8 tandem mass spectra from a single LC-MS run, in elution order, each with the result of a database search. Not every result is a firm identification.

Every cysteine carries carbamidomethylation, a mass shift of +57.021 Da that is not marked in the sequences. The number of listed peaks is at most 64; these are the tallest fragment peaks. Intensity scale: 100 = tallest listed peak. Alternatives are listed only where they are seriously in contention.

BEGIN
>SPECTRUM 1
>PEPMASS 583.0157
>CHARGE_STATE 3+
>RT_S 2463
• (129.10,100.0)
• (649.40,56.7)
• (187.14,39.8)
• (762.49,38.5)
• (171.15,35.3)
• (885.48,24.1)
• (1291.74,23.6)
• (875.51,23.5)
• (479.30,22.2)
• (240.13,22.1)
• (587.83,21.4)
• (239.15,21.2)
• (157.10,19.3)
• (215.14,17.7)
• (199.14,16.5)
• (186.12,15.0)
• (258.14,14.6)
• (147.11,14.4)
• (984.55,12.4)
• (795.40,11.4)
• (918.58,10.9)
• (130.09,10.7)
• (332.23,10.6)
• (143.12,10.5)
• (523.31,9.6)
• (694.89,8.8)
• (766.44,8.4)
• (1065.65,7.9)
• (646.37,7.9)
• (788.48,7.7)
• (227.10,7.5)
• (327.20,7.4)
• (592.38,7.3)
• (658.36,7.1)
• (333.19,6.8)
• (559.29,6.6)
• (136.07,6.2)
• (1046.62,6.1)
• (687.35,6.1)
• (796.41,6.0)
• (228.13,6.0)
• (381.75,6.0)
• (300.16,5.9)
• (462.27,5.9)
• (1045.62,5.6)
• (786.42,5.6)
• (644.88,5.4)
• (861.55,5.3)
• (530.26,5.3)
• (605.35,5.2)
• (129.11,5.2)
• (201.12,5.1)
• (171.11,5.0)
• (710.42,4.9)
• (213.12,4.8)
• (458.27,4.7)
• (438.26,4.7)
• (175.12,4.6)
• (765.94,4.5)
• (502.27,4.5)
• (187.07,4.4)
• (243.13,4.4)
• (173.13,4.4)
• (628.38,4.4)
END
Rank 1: VVQKPEFGVLGIFGKK as its M+1 isotope (prob. 99%)
Monoisotopic mass: 1745.0240 Da
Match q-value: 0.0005
Marked peaks:
| m/z | ion |
|---|---|
| 129.10 | y(1)-H2O |
| 649.40 | y(6) |
| 762.49 | y(7) |
| 171.15 | a(2) |
| 885.48 | b(8) |
| 1291.74 | y(12) |
| 479.30 | y(4) |
| 157.10 | internal-GV |
| 199.14 | b(2) |
| 186.12 | internal-GK |
| 147.11 | y(1) |
| 984.55 | b(9) |
| 918.58 | y(9) |
| 130.09 | y(1)-NH3 |
| 332.23 | y(3) |
| 143.12 | internal-LG-CO |
| 766.44 | y(14)-NH3²⁺ isotope |
| 1065.65 | y(10) |
| 646.37 | y(12)²⁺ |
| 227.10 | internal-PE |
| 327.20 | b(3) |
| 592.38 | y(5) |
| 333.19 | internal-FGK |
| 228.13 | internal-VQ |
| 381.75 | y(7)²⁺ |
| 462.27 | y(4)-NH3 |
| 171.11 | internal-LG |
| 710.42 | y(13)²⁺ |
| 765.94 | y(14)-NH3²⁺ |
| 502.27 | internal-KPEF |

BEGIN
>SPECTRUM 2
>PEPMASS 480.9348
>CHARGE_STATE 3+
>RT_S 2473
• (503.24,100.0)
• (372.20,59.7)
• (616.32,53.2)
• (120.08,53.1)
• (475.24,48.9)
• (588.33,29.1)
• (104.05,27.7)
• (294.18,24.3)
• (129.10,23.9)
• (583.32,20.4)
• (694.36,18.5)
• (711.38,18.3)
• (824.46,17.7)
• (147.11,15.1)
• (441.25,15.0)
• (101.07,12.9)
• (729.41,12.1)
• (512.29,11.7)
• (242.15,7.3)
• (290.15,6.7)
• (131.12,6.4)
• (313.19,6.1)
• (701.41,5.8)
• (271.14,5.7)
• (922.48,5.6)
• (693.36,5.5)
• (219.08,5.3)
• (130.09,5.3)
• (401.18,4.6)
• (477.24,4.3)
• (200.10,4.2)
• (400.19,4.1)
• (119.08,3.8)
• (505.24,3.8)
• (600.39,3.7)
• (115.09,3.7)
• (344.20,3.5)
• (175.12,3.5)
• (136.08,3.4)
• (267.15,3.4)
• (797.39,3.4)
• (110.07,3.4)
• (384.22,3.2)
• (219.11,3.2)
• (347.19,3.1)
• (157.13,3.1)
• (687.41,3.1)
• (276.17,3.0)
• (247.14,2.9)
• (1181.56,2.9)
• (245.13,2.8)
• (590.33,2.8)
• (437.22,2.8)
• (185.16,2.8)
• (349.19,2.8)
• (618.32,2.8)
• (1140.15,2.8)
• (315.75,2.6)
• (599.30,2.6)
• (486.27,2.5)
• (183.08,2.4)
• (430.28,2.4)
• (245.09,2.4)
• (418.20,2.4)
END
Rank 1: RTNMILQAAFFK as its M+1 isotope (prob. 99%)
Monoisotopic mass: 1438.7755 Da
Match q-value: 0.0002
Marked peaks:
| m/z | ion |
|---|---|
| 503.24 | b(4) |
| 372.20 | b(3) |
| 616.32 | b(5) |
| 120.08 | F immonium |
| 475.24 | a(4) |
| 588.33 | a(5) |
| 104.05 | M immonium |
| 294.18 | y(2) |
| 129.10 | y(1)-H2O |
| 583.32 | y(5) |
| 694.36 | y(6)-NH3 |
| 711.38 | y(6) |
| 824.46 | y(7) |
| 147.11 | y(1) |
| 441.25 | y(3) |
| 101.07 | Q immonium |
| 729.41 | b(6) |
| 512.29 | y(4) |
| 242.15 | internal-LQ |
| 290.15 | internal-AAF |
| 313.19 | internal-LQA |
| 271.14 | internal-QAA |
| 130.09 | y(1)-NH3 |
| 200.10 | internal-QA |
| 344.20 | a(3) |
| 384.22 | internal-LQAA |
| 219.11 | internal-AF |
| 276.17 | y(2)-H2O |
| 437.22 | internal-AAFF |
| 599.30 | b(5)-NH3 |
| 418.20 | internal-QAAF |

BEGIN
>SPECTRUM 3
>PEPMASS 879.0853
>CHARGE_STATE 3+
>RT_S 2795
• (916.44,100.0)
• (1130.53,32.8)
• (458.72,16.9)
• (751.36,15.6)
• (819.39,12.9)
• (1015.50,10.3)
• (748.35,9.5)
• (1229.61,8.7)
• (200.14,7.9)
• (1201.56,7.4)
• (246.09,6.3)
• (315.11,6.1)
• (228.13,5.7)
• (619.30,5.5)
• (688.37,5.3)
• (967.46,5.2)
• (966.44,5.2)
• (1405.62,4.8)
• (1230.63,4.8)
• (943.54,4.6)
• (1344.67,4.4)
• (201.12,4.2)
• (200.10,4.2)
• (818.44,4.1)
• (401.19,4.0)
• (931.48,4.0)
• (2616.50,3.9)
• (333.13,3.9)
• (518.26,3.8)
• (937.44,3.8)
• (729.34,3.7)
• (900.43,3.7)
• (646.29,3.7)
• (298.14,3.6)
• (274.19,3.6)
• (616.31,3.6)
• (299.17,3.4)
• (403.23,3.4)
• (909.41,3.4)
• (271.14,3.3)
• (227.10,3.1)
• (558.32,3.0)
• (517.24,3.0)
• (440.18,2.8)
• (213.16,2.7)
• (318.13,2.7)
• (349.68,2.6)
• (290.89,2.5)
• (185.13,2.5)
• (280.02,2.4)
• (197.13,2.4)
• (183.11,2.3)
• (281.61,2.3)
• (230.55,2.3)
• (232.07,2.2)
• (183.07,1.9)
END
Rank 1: MNSIGIEQTTGSWVDVPAETDEVR as its M+1 isotope (prob. 99%)
Monoisotopic mass: 2633.2279 Da
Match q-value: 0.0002
Marked peaks:
| m/z | ion |
|---|---|
| 916.44 | y(8) |
| 1130.53 | y(10) |
| 458.72 | y(8)²⁺ |
| 819.39 | y(7) |
| 1015.50 | y(9) |
| 748.35 | y(6) |
| 1229.61 | y(11) |
| 1201.56 | b(12)-H2O |
| 246.09 | b(2) |
| 315.11 | b(3)-H2O |
| 619.30 | y(5) |
| 201.12 | internal-SI |
| 401.19 | y(7)-H2O²⁺ |
| 333.13 | b(3) |
| 518.26 | y(4) |
| 298.14 | internal-PAE |
| 274.19 | y(2) |
| 616.31 | b(6) |
| 403.23 | y(3) |
| 197.13 | internal-VP |
| 183.11 | internal-SI-H2O |

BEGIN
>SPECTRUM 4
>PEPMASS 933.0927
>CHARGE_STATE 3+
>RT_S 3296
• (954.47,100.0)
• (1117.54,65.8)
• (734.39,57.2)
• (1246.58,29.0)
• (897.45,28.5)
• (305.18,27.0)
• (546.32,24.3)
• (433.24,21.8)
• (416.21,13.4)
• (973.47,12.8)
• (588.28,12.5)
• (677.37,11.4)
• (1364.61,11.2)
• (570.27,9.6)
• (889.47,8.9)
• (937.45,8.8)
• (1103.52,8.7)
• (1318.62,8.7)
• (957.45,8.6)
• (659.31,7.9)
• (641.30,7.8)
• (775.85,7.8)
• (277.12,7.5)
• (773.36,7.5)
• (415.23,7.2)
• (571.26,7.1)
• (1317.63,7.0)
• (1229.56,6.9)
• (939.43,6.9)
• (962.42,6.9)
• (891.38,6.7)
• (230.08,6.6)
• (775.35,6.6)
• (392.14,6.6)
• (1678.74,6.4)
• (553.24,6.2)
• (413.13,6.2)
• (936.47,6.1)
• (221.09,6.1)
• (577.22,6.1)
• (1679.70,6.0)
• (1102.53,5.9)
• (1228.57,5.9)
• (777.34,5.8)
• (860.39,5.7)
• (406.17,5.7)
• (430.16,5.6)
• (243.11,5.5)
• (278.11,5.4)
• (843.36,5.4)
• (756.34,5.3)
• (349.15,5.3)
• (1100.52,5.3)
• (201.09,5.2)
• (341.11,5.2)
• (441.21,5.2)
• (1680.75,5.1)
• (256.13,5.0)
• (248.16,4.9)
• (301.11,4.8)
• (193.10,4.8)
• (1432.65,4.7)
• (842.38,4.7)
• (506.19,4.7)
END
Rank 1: GQGPTFANSLFEDNAEYGYGMLQGTK as its M+2 isotope (prob. 80%) or GQGPTFANSLFEDN(+0.98)AEYGYGMLQGTK as its M+1 isotope (prob. 20%)
Marked peaks (first sequence):
| m/z | ion |
|---|---|
| 954.47 | y(9) |
| 1117.54 | y(10) |
| 734.39 | y(7) |
| 1246.58 | y(11) |
| 897.45 | y(8) |
| 305.18 | y(3) |
| 546.32 | y(5) |
| 433.24 | y(4) |
| 416.21 | y(4)-NH3 |
| 973.47 | b(10) |
| 588.28 | b(6) |
| 677.37 | y(6) |
| 1364.61 | b(13) |
| 570.27 | b(6)-H2O |
| 937.45 | y(9)-NH3 |
| 1103.52 | b(11)-NH3 |
| 659.31 | b(7) |
| 641.30 | b(7)-H2O |
| 277.12 | internal-FE |
| 773.36 | b(8) |
| 415.23 | y(4)-H2O |
| 1229.56 | y(11)-NH3 |
| 230.08 | internal-DN |
| 392.14 | internal-FED |
| 1678.74 | b(16) |
| 221.09 | internal-YG |
| 1102.53 | b(11)-H2O |
| 860.39 | b(9) |
| 430.16 | internal-EDNA |
| 243.11 | b(3) |
| 278.11 | internal-GYG |
| 843.36 | b(9)-NH3 |
| 756.34 | b(8)-NH3 |
| 1100.52 | y(10)-NH3 |
| 201.09 | internal-AE |
| 441.21 | b(5) |
| 256.13 | internal-GPT |
| 248.16 | y(2) |
| 301.11 | internal-DNA |
| 193.10 | internal-YG-CO |
| 842.38 | b(9)-H2O |
| 506.19 | internal-FEDN |

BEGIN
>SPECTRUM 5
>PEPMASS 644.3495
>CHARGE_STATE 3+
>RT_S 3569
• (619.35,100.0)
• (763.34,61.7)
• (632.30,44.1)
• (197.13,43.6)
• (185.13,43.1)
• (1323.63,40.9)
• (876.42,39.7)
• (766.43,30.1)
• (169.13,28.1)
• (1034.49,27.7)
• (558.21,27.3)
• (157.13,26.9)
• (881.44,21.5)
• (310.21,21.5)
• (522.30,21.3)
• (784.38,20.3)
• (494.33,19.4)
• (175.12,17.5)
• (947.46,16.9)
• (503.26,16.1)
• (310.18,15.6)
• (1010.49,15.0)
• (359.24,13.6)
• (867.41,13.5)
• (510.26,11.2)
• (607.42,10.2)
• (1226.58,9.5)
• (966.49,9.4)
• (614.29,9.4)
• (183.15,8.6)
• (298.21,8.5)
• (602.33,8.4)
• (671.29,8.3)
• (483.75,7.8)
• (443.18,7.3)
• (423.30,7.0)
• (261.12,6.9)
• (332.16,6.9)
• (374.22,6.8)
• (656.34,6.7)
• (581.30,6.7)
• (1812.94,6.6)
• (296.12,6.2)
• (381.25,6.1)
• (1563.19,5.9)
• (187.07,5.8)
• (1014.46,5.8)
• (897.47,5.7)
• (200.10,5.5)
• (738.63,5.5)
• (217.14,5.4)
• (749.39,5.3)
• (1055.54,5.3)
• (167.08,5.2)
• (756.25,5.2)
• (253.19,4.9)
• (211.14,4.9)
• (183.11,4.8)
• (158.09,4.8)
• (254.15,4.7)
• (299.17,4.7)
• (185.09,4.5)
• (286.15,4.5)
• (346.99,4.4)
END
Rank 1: ALLPVLPSEEDFPYAIR as its M+1 isotope (prob. 99%)
Monoisotopic mass: 1929.0248 Da
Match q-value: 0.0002
Marked peaks:
| m/z | ion |
|---|---|
| 619.35 | y(5) |
| 197.13 | internal-PV |
| 185.13 | b(2) |
| 1323.63 | y(11) |
| 766.43 | y(6) |
| 169.13 | internal-PV-CO |
| 558.21 | internal-PSEED |
| 157.13 | a(2) |
| 881.44 | y(7) |
| 310.21 | internal-LPV |
| 522.30 | y(4) |
| 494.33 | b(5) |
| 175.12 | y(1) |
| 310.18 | y(5)²⁺ |
| 1010.49 | y(8) |
| 359.24 | y(3) |
| 607.42 | b(6) |
| 1226.58 | y(10) |
| 183.15 | internal-LP-CO |
| 298.21 | b(3) |
| 602.33 | y(5)-NH3 |
| 443.18 | internal-PSEE |
| 423.30 | internal-LLPV |
| 261.12 | internal-PY |
| 332.16 | internal-PYA |
| 749.39 | y(6)-NH3 |
| 167.08 | internal-PS-H2O |
| 211.14 | internal-LP |
| 158.09 | y(1)-NH3 |
| 185.09 | internal-PS |

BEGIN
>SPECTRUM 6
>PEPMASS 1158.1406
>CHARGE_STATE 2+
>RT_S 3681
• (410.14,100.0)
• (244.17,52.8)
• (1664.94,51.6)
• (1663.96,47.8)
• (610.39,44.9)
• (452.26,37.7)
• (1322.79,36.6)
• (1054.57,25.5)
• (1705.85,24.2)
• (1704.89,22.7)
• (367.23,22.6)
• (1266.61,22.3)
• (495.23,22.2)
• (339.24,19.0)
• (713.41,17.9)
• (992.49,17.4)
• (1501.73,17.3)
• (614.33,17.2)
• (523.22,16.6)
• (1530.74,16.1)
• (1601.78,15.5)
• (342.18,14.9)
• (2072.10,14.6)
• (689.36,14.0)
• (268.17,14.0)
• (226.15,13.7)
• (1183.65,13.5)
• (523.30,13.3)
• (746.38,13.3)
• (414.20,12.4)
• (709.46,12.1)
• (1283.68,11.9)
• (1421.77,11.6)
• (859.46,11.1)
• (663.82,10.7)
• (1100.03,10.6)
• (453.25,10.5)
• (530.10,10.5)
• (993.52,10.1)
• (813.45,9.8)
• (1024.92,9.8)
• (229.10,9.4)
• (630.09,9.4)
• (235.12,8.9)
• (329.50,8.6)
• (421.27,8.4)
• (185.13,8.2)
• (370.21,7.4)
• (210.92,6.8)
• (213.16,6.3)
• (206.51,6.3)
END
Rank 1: MYDIKPMLPFVGGGVVPGLVPK as its M+1 isotope (prob. 90%)
Monoisotopic mass: 2313.2629 Da
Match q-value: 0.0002
Marked peaks:
| m/z | ion |
|---|---|
| 410.14 | b(3) |
| 244.17 | y(2) |
| 1663.96 | y(17) |
| 610.39 | y(6) |
| 1322.79 | y(14) |
| 1704.89 | b(16) |
| 367.23 | internal-VPGL |
| 495.23 | a(4) |
| 339.24 | internal-IKP |
| 992.49 | b(8) |
| 523.22 | b(4) |
| 342.18 | internal-PML |
| 268.17 | internal-PGL |
| 226.15 | y(2)-H2O |
| 709.46 | y(7) |

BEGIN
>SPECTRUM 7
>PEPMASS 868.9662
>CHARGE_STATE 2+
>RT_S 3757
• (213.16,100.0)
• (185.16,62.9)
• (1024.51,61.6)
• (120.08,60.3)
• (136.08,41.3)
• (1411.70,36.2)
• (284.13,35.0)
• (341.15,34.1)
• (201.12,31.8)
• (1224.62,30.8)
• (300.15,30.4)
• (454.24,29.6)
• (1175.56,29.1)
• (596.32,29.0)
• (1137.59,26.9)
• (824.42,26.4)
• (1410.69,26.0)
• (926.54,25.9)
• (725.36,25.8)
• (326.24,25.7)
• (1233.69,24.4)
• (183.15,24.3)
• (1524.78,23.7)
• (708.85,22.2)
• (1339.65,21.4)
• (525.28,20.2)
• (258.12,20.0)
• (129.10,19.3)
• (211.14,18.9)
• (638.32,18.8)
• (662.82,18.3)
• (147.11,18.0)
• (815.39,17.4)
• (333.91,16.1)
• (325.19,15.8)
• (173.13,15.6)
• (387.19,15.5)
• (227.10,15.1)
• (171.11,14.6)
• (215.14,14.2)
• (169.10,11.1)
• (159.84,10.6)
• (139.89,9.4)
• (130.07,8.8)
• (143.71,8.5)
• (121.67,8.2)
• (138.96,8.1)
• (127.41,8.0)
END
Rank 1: IVIADSIEAVEAALGHQ as its M+1 isotope (prob. 99%)
Monoisotopic mass: 1734.9152 Da
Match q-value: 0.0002
Marked peaks:
| m/z | ion |
|---|---|
| 213.16 | b(2) |
| 185.16 | a(2) |
| 1024.51 | y(10) |
| 1411.70 | y(14) isotope |
| 284.13 | y(2) |
| 341.15 | y(3) |
| 201.12 | internal-SI |
| 1224.62 | y(12) |
| 300.15 | internal-IAD |
| 454.24 | y(4) |
| 596.32 | y(6) |
| 1137.59 | y(11) |
| 824.42 | y(8) |
| 1410.69 | y(14) |
| 725.36 | y(7) |
| 326.24 | b(3) |
| 1339.65 | y(13) |
| 525.28 | y(5) |
| 173.13 | internal-SI-CO |
| 387.19 | internal-IADS |
| 171.11 | internal-AV |

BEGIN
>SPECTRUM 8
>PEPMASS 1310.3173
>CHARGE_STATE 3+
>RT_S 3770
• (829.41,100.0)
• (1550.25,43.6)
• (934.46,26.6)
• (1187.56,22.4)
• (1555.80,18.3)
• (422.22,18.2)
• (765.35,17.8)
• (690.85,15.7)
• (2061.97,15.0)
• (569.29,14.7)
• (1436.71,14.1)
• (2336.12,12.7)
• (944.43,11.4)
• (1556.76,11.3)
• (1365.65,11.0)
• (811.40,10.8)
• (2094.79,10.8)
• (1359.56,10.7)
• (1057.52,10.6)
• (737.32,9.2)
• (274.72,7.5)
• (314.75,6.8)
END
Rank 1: RTASYADRFQAIPGFADYVQDNTGLILDPYFSSTK as its M+1 isotope (prob. 90%)
Monoisotopic mass: 3926.9115 Da
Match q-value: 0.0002
Marked peaks:
| m/z | ion |
|---|---|
| 829.41 | y(7) |
| 1550.25 | b(28)²⁺ |
| 934.46 | b(17)²⁺ |
| 1555.80 | y(14) |
| 422.22 | y(4) |
| 765.35 | b(7) |
| 690.85 | b(12)²⁺ |
| 569.29 | y(5) |
| 944.43 | y(8) |
| 811.40 | y(7)-H2O |
| 1057.52 | y(9) |

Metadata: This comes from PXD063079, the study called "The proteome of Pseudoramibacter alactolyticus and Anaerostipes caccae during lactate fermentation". Species listed for the study: Anaerostipes caccae and Pseudoramibacter alactolyticus. Sample details: material: cells; time: mid-exponential phase. Protein cleavage by trypsin. The instrument in this experiment was Q Exactive; ions were fragmented by HCD.